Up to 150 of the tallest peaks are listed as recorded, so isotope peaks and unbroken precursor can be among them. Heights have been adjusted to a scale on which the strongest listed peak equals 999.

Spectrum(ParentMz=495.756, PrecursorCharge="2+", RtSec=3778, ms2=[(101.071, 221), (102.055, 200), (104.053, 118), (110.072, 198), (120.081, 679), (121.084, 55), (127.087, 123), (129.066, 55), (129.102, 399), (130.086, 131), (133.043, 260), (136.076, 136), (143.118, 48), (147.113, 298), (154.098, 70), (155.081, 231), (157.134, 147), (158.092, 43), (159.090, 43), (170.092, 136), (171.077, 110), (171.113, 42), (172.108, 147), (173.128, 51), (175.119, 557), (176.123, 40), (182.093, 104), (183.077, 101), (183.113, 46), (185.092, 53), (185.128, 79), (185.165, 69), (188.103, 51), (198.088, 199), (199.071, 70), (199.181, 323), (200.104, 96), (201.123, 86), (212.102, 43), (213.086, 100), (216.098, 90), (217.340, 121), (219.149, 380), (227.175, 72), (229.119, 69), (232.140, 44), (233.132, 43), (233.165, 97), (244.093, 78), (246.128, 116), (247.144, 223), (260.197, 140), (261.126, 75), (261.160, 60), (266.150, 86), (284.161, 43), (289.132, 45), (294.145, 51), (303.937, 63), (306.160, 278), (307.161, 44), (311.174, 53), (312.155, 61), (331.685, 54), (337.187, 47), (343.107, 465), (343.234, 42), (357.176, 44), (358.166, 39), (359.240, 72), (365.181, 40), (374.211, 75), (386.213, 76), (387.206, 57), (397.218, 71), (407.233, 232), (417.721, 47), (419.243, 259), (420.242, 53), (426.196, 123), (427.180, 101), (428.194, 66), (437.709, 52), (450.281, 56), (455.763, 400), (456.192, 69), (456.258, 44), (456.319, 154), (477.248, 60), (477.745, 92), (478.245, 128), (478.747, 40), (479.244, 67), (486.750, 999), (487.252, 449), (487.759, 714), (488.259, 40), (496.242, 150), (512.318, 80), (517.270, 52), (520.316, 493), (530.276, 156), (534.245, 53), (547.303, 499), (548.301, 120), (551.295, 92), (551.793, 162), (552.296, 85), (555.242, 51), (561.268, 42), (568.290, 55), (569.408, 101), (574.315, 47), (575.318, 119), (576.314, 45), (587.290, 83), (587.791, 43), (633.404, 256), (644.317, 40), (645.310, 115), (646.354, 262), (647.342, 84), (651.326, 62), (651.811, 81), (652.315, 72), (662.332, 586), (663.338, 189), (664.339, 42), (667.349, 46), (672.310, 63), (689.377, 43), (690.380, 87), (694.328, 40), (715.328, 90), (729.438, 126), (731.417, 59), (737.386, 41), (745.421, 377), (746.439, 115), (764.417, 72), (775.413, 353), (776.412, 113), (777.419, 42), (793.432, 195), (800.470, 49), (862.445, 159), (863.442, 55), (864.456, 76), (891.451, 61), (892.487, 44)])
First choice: QSLDQLMR - 0.99
Elemental formula: C40H71N13O14S | Bonds covered: 7 of 7 | Source protein: Unconventional myosin-VIIb (Myo7b, Q99MZ6) | Residues: 635-642
Peak identities: 101.071: a1 | 104.053: immonium M | 158.092: y1-NH3 | 175.119: y1 | 176.123: y1 M+1 | 188.103: a2 | 198.088: b2-H2O | 199.071: b2-NH3 | 216.098: b2 | 289.132: y2-NH3 | 306.160: y2 | 307.161: y2 M+1 | 311.174: b3-H2O | 312.155: b3-NH3 | 357.176: int(LDQ) | 419.243: y3 | 426.196: b4-H2O | 427.180: b4-NH3 | 486.750: p-H2O^2 | 487.252: p-H2O^2 M+1 | 530.276: y4-NH3 | 547.303: y4 | 548.301: y4 M+1 | 555.242: b5-NH3 | 644.317: y5-H2O | 662.332: y5 | 663.338: y5 M+1 | 664.339: y5 M+2 | 775.413: y6 | 776.412: y6 M+1 | 777.419: y6 M+2 | 862.445: y7 | 863.442: y7 M+1
Likely interfering peptide: VFVATDAIR, 2+, precursor 496.28. Ions: 247.144: b2 | 359.240: y3 | 575.318: y5 | 646.354: y6 | 745.421: y7 | 892.487: y8

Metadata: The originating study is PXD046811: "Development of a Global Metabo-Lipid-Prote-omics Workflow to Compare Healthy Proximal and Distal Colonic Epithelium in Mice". The sample was prepared from Mus musculus. The sample: genotype: wild type; health: healthy. Digestion: trypsin. The spectra come from Q Exactive HF-X, and fragmentation was by HCD.